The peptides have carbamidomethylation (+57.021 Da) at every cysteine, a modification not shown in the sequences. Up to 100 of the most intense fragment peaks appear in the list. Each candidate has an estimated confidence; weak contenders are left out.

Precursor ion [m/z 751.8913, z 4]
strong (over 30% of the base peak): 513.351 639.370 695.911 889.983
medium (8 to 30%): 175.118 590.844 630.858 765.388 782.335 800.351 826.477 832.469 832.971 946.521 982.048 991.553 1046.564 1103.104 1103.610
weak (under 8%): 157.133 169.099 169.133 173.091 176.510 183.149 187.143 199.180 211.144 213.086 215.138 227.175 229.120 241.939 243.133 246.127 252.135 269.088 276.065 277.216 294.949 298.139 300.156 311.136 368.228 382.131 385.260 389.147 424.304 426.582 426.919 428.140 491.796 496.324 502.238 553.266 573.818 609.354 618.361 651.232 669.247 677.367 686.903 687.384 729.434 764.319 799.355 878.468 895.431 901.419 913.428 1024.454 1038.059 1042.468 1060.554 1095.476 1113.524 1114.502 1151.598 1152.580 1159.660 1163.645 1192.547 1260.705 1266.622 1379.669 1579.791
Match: DGN[Ammonia-loss]ASGTTLLEALDCILPPTRPTDKPLR
Est. probability: 55%
Observed mass: 3003.536 Da
Matched peaks: 639.370 y11^2+ | 513.351 y4 | 889.983 y15^2+ | 695.911 y12^2+ | 832.971 y14^2+ isotope | 832.469 y14^2+ | 630.858 y11-NH3^2+ | 982.048 y17^2+ | 1103.610 y19^2+ isotope | 175.118 y1 | 826.477 y7 | 1046.564 y18^2+ | 590.844 y10^2+ | 946.521 y16^2+ | 782.335 b9-H2O | 800.351 b9 | 1103.104 y19^2+ | 276.065 DC internal | 389.147 LDC internal | 1113.524 b12 | 1260.705 y22^2+ | 913.428 b10 | 669.247 b8-H2O | 385.260 y3 | 243.133 LE internal | 1095.476 b12-H2O | 1024.454 b11-H2O | 1042.468 b11 | 426.919 y11^3+ isotope | 215.138 TL internal | 895.431 b10-H2O | 300.156 ALD internal | 1163.645 y10-NH3 | 199.180 LL-CO internal | 1159.660 y20^2+ | 211.144 LP internal | 428.140 b5 | 368.228 y3-NH3 | 426.582 y11^3+ | 1038.059 y18-NH3^2+ | 729.434 y6 | 496.324 y4-NH3 | 491.796 y8^2+ | 187.143 TL-CO internal | 227.175 LL internal | 686.903 y12-H2O^2+ | 229.120 LD internal | 183.149 LP-CO internal

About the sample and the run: The analysed material came from Homo sapiens. The sample: material: retinal pigment epithelium, organelle-enriched fraction; clinical group: early AMD (Minnesota Grading System stage 2). Protease for the digest: trypsin. The data come from Orbitrap Fusion Lumos.